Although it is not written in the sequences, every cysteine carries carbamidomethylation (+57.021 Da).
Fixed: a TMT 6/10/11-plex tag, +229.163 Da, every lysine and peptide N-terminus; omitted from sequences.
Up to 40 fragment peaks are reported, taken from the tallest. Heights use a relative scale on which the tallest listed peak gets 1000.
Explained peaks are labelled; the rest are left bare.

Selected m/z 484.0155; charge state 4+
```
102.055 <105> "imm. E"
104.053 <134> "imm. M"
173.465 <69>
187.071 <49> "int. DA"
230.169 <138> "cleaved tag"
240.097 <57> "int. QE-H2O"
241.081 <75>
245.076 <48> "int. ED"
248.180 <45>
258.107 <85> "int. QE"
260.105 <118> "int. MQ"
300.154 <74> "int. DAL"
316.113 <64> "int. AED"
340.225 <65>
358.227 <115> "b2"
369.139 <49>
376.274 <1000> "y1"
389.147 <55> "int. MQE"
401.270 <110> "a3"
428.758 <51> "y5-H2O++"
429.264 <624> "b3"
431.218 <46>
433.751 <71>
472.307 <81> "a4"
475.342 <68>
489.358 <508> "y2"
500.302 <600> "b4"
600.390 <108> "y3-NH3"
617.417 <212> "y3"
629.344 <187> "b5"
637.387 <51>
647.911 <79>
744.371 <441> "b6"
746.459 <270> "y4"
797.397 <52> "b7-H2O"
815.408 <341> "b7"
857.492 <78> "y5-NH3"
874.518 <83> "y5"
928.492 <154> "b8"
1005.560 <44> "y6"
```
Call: AGAAEDALMQEQIK, near certain
Modified residues: only the fixed ones
Calculated monoisotopic mass: 1932.0392 Da
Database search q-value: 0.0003
Protein's organism: Chaetomium thermophilum
Precursor neutral mass: 1932.033 Da

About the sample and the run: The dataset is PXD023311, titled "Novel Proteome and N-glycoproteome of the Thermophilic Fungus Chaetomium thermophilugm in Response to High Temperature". The origin of the sample is Thermochaetoides thermophila. Sample conditions: strain: CGMCC 3.17990; material: mycelium; medium: CCM medium; time: 3 days growth; temperature: 30, 50 and 55 °C mixed in one TMT set; fraction: 8. The digest was prepared with trypsin. MS2 spectra: HCD, acquired on Q Exactive Plus.